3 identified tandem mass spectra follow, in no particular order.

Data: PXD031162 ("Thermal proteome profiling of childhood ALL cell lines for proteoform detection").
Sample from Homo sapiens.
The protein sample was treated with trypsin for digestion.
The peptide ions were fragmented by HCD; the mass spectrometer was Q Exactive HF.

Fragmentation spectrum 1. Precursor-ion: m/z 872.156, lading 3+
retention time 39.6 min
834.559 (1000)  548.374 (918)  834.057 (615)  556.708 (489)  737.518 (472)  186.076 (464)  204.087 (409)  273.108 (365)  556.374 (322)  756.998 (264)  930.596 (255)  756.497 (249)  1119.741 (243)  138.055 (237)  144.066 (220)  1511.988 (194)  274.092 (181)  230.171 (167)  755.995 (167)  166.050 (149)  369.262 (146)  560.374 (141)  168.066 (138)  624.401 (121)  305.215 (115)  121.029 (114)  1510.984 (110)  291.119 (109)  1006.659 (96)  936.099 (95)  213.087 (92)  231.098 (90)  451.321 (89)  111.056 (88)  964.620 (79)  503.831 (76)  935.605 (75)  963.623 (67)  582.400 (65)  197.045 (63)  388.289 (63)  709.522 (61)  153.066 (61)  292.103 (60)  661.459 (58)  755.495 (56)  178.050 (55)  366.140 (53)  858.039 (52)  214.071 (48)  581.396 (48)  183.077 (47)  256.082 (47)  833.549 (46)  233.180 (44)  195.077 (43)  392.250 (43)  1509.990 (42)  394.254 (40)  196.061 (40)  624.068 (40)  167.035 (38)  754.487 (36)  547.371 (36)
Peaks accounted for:
m/z 138.055: HexNAc fragment
m/z 144.066: HexNAc fragment
m/z 168.066: HexNAc-2H2O
m/z 186.076: HexNAc-H2O
m/z 204.087: HexNAc
m/z 274.092: NeuAc-H2O
m/z 292.103: NeuAc
m/z 305.215: intact tag
m/z 366.140: HexHexNAc
m/z 369.262: b1++
m/z 451.321: y1
m/z 503.831: b4++
m/z 548.374: y2
m/z 556.374: Y0+++
m/z 556.708: Y0+++ M+1
m/z 560.374: b5++
m/z 624.068: Y1+++
m/z 661.459: y3
m/z 709.522: a1
m/z 737.518: b1
m/z 833.549: y5
m/z 834.057: Y0++
m/z 834.559: Y0++ M+1
m/z 930.596: y6
m/z 1006.659: b4
m/z 1119.741: b5
Putative peptide: [+304.2071]-K[+304.2071]PT[+947.3230]AIPK[+304.2071]
Estimated probability: 90%
Calculated monoisotopic mass: 2613.4193 Da
Cleavages seen: 5 of 6
Organism: Homo sapiens
Neutral mass: 2613.446 Da

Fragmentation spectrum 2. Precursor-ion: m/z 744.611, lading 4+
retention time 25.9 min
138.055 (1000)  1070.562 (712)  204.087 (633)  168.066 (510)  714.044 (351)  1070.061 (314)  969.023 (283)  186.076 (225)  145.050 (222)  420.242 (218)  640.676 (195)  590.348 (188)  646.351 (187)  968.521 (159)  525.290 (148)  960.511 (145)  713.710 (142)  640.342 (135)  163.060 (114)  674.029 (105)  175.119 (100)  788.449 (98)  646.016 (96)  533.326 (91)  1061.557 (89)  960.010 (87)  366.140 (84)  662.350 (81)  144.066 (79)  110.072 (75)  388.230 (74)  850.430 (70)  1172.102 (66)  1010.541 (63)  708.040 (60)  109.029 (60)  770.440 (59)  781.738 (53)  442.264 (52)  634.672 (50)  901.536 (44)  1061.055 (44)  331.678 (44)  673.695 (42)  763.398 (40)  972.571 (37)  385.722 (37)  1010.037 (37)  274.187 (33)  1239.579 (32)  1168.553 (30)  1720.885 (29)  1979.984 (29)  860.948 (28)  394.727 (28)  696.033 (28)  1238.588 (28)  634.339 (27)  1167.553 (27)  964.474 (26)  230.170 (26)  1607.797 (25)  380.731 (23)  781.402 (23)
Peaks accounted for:
m/z 110.072: imm. H
m/z 138.055: HexNAc fragment
m/z 144.066: HexNAc fragment
m/z 168.066: HexNAc-2H2O
m/z 175.119: y1
m/z 186.076: HexNAc-H2O
m/z 204.087: HexNAc
m/z 274.187: y2
m/z 331.678: y5++
m/z 366.140: HexHexNAc
m/z 388.230: y3
m/z 420.242: b1
m/z 525.290: y4
m/z 533.326: b2
m/z 590.348: b3
m/z 646.016: Y0+++
m/z 646.351: Y0+++ M+1
m/z 662.350: y5
m/z 713.710: Y1+++
m/z 714.044: Y1+++ M+1
m/z 763.398: y6
m/z 770.440: b5-H2O
m/z 781.402: Y2+++
m/z 781.738: Y2+++ M+1
m/z 788.449: b5
m/z 850.430: y7
m/z 901.536: b6
m/z 964.474: y8
m/z 968.521: Y0++
m/z 969.023: Y0++ M+1
m/z 972.571: b7
m/z 1070.061: Y1++
m/z 1070.562: Y1++ M+1
Putative peptide: [+304.2071]-DLGPTLANSTHHNVR plus an N-glycan near 1038 Da; its composition is open, taking the precursor as the M+1 isotope peak
Estimated probability: 90%
Neutral mass: 2974.415 Da

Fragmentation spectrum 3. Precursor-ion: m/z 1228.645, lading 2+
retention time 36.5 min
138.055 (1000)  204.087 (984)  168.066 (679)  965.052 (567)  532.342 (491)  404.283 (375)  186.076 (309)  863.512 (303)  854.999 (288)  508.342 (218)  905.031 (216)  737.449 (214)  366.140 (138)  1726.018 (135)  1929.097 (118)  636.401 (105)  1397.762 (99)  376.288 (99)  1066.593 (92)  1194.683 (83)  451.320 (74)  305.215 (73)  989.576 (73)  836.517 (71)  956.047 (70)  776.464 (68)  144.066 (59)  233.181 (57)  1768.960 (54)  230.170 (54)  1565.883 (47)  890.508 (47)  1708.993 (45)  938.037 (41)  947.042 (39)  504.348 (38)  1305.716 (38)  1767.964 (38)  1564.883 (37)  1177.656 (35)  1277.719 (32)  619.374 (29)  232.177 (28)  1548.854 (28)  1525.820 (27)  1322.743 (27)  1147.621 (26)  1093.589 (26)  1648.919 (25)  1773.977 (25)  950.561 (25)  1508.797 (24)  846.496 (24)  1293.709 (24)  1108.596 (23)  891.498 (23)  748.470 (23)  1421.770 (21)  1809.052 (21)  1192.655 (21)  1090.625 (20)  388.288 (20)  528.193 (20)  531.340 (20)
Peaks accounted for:
m/z 138.055: HexNAc fragment
m/z 144.066: HexNAc fragment
m/z 168.066: HexNAc-2H2O
m/z 186.076: HexNAc-H2O
m/z 204.087: HexNAc
m/z 305.215: intact tag
m/z 366.140: HexHexNAc
m/z 376.288: a1
m/z 404.283: b1
m/z 451.320: y1
m/z 504.348: a2
m/z 508.342: y2
m/z 528.193: Hex2HexNAc
m/z 532.342: b2
m/z 619.374: y3-NH3
m/z 636.401: y3
m/z 737.449: y4
m/z 748.470: a4
m/z 776.464: b4
m/z 836.517: y5
m/z 863.512: Y0++
m/z 890.508: b5
m/z 950.561: y6
m/z 965.052: Y1++
m/z 989.576: b6
m/z 1066.593: Y2++
m/z 1090.625: b7
m/z 1147.621: Y3++
m/z 1177.656: y8-NH3
m/z 1194.683: y8
m/z 1305.716: y9-NH3
m/z 1322.743: y9
m/z 1726.018: Y0
m/z 1929.097: Y1
Putative peptide: [+304.2071]-VQPFN[+730.2644]VTQGK[+304.2071]
Estimated probability: 90%
Calculated monoisotopic mass: 2455.2714 Da
Cleavages seen: 8 of 9
Organism: Homo sapiens
Neutral mass: 2455.275 Da